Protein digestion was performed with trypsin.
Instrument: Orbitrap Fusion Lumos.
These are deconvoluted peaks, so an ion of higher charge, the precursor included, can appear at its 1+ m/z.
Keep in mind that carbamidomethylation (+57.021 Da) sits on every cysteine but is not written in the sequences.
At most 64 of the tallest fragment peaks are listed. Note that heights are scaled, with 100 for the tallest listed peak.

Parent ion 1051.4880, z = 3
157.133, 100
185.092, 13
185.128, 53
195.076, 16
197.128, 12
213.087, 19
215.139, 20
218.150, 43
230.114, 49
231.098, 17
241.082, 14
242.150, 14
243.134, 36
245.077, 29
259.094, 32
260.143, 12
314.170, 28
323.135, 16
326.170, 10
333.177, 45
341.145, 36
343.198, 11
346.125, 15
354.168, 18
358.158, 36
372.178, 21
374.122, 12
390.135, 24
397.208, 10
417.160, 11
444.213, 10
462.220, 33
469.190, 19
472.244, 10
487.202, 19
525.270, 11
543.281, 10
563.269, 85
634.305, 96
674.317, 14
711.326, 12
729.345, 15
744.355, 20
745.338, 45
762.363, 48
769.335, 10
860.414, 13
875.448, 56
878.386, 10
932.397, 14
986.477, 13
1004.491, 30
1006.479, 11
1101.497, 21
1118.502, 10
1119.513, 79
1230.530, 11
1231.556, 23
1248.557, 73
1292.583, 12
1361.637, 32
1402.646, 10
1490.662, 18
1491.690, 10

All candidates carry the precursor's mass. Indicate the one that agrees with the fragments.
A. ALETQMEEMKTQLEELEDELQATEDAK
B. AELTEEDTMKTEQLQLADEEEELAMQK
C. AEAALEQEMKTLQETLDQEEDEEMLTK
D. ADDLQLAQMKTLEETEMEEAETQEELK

A
Series b and y, matched ions: 17 for A, 2 for B, 0 for C and 1 for D.

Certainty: 99%
Fragment annotation:
ion	m/z
a2	157.133
b2	185.128
int ET-H2O	213.087
int LE-CO	215.139
y2	218.150
int TQ	230.114
int ET	231.098
int EE-H2O	241.082
int QL	242.150
int LE	243.134
int ED	245.077
int EE	259.094
int MK	260.143
b3	314.170
y3	333.177
int TQL	343.198
int TED	346.125
int LEE-H2O	354.168
int LED	358.158
int LEE	372.178
int EDE	374.122
int MEE	390.135
b4-H2O	397.208
int ATED	417.160
y4-H2O	444.213
y4	462.220
int ELED	487.202
b5-H2O	525.270
b5	543.281
y5	563.269
y6	634.305
b6	674.317
y7-H2O	744.355
y7-NH3	745.338
y7	762.363
y8	875.448
b8	932.397
y9-H2O	986.477
y9	1004.491
y10-H2O	1101.497
y10	1119.513
y11	1248.557
b11	1292.583
y12	1361.637
b12-H2O	1402.646